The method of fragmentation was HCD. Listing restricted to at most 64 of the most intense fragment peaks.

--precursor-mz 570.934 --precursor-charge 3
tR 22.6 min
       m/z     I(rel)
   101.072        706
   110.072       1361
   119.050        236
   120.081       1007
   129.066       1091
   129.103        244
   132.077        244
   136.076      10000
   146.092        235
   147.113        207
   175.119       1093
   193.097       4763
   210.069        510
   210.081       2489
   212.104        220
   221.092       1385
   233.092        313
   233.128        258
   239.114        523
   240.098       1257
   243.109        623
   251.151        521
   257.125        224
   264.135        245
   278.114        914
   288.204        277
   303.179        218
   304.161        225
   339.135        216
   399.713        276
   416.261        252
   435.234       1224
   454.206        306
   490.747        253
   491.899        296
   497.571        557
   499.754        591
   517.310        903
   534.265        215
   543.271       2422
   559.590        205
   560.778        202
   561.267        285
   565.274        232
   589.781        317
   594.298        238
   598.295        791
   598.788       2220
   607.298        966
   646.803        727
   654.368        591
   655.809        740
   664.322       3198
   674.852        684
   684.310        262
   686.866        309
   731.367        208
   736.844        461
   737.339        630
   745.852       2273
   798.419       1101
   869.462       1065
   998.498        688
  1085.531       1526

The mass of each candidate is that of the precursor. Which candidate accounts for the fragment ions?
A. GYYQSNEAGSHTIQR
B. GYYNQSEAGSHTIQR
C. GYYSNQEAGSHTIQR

Best fit: B

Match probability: 0.99
Identified fragments: 101.07 is immonium Q; 110.07 is immonium H; 129.07 is int. AG; 136.08 is immonium Y; 175.12 is y1; 193.10 is a2; 221.09 is b2; 239.11 is int. HT; 243.11 is int. NQ; 278.11 is int. YN; 303.18 is y2; 399.71 is y7++; 416.26 is y3; 435.23 is y8++; 490.75 is y9-H2O++; 497.57 is y13+++; 499.75 is y9++; 517.31 is y4; 534.27 is y10-H2O++; 543.27 is y10++; 598.30 is y11-H2O++; 598.79 is y11-NH3++; 607.30 is y11++; 654.37 is y5; 655.81 is y12-NH3++; 664.32 is y12++; 736.84 is y13-H2O++; 737.34 is y13-NH3++; 745.85 is y13++; 798.42 is y7; 869.46 is y8; 998.50 is y9; 1085.53 is y10